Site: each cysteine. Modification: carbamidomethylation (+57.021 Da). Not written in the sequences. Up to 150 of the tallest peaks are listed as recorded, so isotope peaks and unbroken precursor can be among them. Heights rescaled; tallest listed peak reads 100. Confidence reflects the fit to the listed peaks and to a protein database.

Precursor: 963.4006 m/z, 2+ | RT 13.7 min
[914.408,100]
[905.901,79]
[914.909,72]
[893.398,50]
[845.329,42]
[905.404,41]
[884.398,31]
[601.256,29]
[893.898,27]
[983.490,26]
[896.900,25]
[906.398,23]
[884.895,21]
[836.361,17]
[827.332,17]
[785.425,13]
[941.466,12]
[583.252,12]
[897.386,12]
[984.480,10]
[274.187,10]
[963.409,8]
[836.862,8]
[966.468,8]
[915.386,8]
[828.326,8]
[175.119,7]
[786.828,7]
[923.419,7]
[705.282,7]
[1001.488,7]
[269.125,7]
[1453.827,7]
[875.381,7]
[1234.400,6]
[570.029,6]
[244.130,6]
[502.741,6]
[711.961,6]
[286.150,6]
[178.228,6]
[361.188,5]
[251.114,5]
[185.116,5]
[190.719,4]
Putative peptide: EREADEDS[Phospho]EPEREVR [90%]
Mods: phosphorylation on S8 | Formula: C72H117N24O36P | Calculated mass: 1924.7800 Da | Mass error: +3.5 ppm | Matched intensity: 39% | Source protein: Ubiquitin carboxyl-terminal hydrolase 39 (Usp39, Q3TIX9) | Residues: 74-88 | Taxon: Mus musculus | Precursor neutral mass: 1924.787 Da | Order not shown by the fragments: E1-R2, E3-D5, E6-D7, S8-E9, P10-E13
Peak assignments: 914.408 is p-H3PO4++ | 914.909 is p-H3PO4++ M+1 | 845.329 is b7 | 601.256 is b5 | 983.490 is y8-H3PO4 | 785.425 is y6 | 583.252 is b5-H2O | 274.187 is y2 | 175.119 is y1 | 269.125 is b2-NH3 | 286.150 is b2

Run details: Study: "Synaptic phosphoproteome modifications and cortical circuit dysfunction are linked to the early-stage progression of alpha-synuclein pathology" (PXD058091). The sample originates from Mus musculus. The proteins underwent trypsin digestion. The instrument in this experiment was Orbitrap Fusion Lumos; ions were fragmented by HCD.